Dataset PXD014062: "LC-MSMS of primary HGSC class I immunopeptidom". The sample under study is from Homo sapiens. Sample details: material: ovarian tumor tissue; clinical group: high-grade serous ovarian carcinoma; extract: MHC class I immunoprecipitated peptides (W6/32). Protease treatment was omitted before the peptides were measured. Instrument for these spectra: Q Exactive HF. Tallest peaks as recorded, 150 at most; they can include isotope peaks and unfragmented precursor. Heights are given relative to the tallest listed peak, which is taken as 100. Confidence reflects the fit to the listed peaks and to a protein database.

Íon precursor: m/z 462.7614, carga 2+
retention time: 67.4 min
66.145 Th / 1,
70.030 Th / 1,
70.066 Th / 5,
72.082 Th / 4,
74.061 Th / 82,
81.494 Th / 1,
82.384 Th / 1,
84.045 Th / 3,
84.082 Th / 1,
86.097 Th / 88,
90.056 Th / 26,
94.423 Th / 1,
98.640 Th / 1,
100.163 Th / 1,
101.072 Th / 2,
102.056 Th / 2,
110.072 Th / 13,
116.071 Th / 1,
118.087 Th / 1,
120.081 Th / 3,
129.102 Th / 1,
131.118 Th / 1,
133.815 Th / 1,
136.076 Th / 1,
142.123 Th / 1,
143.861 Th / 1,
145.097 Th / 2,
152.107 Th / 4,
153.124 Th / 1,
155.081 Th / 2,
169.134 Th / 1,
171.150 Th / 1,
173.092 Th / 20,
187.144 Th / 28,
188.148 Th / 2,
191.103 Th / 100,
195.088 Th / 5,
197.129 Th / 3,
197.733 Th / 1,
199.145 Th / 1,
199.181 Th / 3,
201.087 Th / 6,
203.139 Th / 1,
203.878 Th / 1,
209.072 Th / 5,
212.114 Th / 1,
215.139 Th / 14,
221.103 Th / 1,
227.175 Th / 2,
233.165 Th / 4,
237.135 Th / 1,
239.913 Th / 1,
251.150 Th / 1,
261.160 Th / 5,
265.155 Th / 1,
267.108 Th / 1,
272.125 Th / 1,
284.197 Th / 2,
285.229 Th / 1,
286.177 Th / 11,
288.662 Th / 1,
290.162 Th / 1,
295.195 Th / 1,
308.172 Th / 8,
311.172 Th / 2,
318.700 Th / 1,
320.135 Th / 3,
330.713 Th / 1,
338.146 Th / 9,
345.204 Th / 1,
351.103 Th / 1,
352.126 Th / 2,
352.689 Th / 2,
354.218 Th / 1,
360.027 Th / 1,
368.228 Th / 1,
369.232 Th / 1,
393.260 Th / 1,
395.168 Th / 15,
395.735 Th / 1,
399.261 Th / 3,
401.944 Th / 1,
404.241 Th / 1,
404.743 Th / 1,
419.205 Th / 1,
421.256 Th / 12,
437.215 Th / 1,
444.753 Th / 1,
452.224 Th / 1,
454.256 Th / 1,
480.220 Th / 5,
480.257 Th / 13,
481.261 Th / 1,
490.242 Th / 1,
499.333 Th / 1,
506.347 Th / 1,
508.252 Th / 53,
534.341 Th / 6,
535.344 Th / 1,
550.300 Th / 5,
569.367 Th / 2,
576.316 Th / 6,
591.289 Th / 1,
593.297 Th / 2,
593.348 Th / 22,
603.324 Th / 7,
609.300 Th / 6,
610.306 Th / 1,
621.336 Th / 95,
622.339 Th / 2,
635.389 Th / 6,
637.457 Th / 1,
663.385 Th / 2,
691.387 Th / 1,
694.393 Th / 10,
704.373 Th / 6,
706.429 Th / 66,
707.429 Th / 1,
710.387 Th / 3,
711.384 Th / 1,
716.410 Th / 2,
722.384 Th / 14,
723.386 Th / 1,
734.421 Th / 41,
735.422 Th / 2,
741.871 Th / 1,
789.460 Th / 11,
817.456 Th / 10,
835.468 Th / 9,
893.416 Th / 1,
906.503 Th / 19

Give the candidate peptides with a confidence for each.
AEHGLLLTA
Estimated probability: 0.99

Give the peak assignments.
191.103 y2; 621.336 b6; 86.097 imm L/I; 74.061 imm T; 706.429 y7-18; 508.252 b5; 734.421 b7; 187.144 int. LT-28; 90.056 y1; 173.092 a2; 395.168 b4; 215.139 int. LT; 110.072 imm H; 480.257 a5; 421.256 int. HGLL; 286.177 y3-18; 817.456 b8-18; 338.146 b3; 835.468 b8; 308.172 int. HGL; 603.324 b6-18; 201.087 b2; 195.088 int. HG; 320.135 b3-18; 199.181 int. LL-28; 399.261 y4-18; 197.129 int. LT-18; 84.045 imm E-18; 622.339 b6 M+1; 102.056 imm E; 569.367 y6-18; 716.410 b7-18; 735.422 b7 M+1; 284.197 int. GLL; 227.175 int. LL; 188.148 int. LT-28 M+1; 311.172 b6^2+; 267.108 int. EH; 707.429 y7-18 M+1; 490.242 b5-18; 437.215 int. EHGL; 481.261 a5 M+1

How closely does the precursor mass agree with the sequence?
The m/z should be 462.7611 in theory, so the error is +0.7 ppm.